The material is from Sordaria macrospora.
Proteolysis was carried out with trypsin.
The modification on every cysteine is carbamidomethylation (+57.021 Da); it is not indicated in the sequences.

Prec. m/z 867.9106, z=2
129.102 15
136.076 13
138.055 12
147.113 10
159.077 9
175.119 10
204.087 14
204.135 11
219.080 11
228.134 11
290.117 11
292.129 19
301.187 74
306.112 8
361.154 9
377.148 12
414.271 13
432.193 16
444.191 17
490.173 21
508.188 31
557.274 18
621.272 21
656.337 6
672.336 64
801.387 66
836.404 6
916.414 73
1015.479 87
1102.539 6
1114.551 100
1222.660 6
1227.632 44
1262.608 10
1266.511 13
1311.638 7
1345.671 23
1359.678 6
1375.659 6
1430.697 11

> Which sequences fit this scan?
TGMAM[Oxidation]IVVDEPTGQNR
Confidence: high, 90%
Runners-up: TGM[Oxidation]AMIVVDEPTGQNR, very low, 10%
Too few site-determining ions to place the modification firmly.

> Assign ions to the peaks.
b2+ (159.077), y1+ (175.119), int AM[Oxidation] (219.080), b3+ (290.117), b4+ (361.154), b5-CH4SO+ (444.191), b5-H2O+ (490.173), b5+ (508.188), y5-H2O+ (557.274), b6+ (621.272), y6+ (672.336), y7+ (801.387), y8+ (916.414), y9+ (1015.479), y10+ (1114.551), y11+ (1227.632)

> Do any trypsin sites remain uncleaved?
Missed cleavages: none.

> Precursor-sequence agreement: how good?
We calculate m/z 867.9111, so the error is -0.6 ppm.